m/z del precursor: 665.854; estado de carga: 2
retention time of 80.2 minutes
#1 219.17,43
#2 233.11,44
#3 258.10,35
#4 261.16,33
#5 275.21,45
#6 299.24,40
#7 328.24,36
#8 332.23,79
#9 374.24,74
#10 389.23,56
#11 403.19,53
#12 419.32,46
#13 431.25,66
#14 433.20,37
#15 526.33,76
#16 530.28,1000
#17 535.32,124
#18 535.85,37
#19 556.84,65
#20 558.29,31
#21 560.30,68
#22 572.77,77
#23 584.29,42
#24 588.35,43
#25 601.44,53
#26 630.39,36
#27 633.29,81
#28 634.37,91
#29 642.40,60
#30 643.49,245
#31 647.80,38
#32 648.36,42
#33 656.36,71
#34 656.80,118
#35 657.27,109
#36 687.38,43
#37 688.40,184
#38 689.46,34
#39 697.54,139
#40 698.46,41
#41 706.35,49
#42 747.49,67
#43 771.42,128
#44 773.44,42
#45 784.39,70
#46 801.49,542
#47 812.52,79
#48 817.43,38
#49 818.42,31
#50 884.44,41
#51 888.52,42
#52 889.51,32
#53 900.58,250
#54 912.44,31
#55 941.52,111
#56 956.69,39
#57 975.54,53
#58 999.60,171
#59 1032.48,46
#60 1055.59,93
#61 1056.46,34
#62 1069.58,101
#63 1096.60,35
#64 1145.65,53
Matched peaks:
* 433.20 = y4
* 530.28 = y5
* 643.49 = y6
* 771.42 = y7
* 900.58 = y8
* 999.60 = y9
* 556.84 = y10++
* 219.17 = b2
* 332.23 = b3
* 431.25 = b4
* 560.30 = b5
* 688.40 = b6
* 801.49 = b7
* 784.39 = b7-NH3
* 773.44 = a7
* 656.80 = parent-H2O++
* 689.46 = b6 isotope
Interpretation: FAIVEQLPGSNR
Reliability: confident, 99%
Other contenders: -
Calculated monoisotopic mass: 1329.7041 Da; Share of listed intensity explained: 54%; Bond coverage: 7 of 11; Source protein: PPM-type phosphatase domain-containing protein (AB1Y20_021115, A0AB34JHV5); Protein positions: 85-96

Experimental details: Species of origin: Prymnesium parvum. Conditions of this sample: strain: 12B1; material: lyophilized cell pellet; extract: tryptic peptides (urea/SDS lysate). The peptides come from proteins digested with trypsin. Instrument: Orbitrap Fusion (fragmentation by CID). Fragment tolerance: 0.5 m/z.